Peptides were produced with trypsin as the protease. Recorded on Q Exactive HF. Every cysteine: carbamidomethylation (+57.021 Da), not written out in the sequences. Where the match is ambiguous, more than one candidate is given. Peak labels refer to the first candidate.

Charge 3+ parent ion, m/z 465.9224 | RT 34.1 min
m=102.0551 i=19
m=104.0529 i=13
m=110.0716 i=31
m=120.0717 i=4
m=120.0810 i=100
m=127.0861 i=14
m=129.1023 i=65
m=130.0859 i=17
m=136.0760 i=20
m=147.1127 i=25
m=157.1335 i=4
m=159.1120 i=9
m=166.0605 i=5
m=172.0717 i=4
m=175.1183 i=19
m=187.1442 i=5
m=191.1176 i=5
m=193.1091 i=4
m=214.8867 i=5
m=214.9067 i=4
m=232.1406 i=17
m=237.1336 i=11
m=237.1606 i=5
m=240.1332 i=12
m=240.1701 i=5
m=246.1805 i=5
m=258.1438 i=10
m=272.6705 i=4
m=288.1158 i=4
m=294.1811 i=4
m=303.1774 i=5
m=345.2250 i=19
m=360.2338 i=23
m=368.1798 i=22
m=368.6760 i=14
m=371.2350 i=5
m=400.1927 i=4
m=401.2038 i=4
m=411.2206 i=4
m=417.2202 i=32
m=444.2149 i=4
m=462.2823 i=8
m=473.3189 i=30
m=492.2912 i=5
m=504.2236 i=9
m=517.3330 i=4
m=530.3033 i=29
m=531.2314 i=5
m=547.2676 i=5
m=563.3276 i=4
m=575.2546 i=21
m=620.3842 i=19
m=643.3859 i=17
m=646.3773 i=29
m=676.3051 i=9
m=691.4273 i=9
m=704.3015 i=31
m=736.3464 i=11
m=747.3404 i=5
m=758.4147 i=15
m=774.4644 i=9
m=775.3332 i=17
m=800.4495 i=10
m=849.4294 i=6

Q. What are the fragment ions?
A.
M immonium: 104.0529
H immonium: 110.0716
b2-H2O 2+: 120.0810
y1: 175.1183
b2-NH3: 240.1332
y2: 303.1774
b6-H2O 2+: 368.1798
b6-NH3 2+: 368.6760
y3-NH3: 400.1927
y3: 417.2202
y4: 530.3033
y5: 643.3859
b6-NH3: 736.3464
y6: 758.4147
b7-NH3: 849.4294

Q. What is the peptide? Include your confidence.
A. QKLHMDIINQR
Estimated confidence: confident

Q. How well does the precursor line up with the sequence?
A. Error in ppm: +0.1 (calculated m/z 465.9224).

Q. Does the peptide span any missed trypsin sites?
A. 1, located after K2.

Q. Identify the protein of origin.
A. C1q domain-containing protein (DPMN_138144, A0A9D4JFC2), residues 124 to 134.

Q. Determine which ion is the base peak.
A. The peak at m/z 120.0810 is the ion b2-H2O 2+, which here means the first 2 residues (QK), charge 2+ after loss of water.